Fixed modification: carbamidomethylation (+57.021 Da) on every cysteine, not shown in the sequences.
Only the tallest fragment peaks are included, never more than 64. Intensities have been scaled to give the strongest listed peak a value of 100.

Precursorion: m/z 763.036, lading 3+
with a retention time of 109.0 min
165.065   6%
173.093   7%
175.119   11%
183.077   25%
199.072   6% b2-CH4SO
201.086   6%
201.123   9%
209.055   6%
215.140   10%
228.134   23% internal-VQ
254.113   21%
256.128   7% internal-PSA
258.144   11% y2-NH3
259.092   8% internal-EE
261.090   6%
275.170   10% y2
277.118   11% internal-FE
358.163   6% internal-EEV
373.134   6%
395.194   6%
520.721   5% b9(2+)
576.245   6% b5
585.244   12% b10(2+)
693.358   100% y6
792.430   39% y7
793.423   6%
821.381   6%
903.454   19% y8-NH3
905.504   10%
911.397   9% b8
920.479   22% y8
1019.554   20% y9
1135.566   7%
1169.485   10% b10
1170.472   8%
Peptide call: M[Oxidation]DKNASTFEEVVQVPSAYQK 90%
Theoretical neutral mass: 2286.0838 Da
Cleavages seen: 9 of 19
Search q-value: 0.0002
Neutral mass: 2286.086 Da

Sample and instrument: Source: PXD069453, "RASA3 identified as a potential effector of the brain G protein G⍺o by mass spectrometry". Derived from Mus musculus. Sample details: material: whole brain lysate immunoprecipitate; treatment: control IgG IP; extract: gel plug in-gel tryptic digest. Protein digestion was performed with trypsin. The data come from Q Exactive Plus.